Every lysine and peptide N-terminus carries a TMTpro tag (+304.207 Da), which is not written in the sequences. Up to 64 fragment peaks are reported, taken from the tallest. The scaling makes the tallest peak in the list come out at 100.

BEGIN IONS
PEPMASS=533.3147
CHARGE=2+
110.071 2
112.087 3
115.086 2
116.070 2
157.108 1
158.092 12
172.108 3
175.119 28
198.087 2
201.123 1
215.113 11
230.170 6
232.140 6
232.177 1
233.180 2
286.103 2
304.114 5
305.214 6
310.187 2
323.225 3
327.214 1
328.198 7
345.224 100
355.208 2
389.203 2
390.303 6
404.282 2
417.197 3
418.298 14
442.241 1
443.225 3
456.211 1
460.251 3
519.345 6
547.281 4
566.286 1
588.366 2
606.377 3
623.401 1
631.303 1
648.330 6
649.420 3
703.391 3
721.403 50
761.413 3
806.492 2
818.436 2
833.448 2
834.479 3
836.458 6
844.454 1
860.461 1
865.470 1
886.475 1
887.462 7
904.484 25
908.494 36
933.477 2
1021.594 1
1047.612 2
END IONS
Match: LTSDLGR
ID confidence: very strong
Modified residues: only the fixed ones
Theoretical neutral mass: 1064.6151 Da
Matched intensity: 68%
From protein: Ribosome-binding protein 1 (Rrbp1, Q99PL5)
Organism: Mus musculus
Observed mass: 1064.615 Da
Assignments: 175.12 (y1) | 232.14 (y2) | 345.22 (y3) | 460.25 (y4) | 547.28 (y5) | 648.33 (y6) | 418.30 (b1) | 519.35 (b2) | 606.38 (b3) | 721.40 (b4) | 157.11 (y1-18) | 158.09 (y1-17) | 215.11 (y2-17) | 327.21 (y3-18) | 328.20 (y3-17) | 442.24 (y4-18) | 443.23 (y4-17) | 631.30 (y6-17) | 588.37 (b3-18) | 703.39 (b4-18) | 390.30 (a1) | 286.10 (internal TSD-18) | 304.11 (internal TSD) | 417.20 (internal TSDL) | 112.09 (R-17 immonium) | 305.21 (intact tag)

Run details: organism=Mus musculus. Experimental condition: strain: C57BL/6J; genotype: wild type; mixed in run: ages 6, 15, 24 and 30 months. Proteins were subjected to digestion with trypsin. What were the spectra measured on? Orbitrap Fusion Lumos.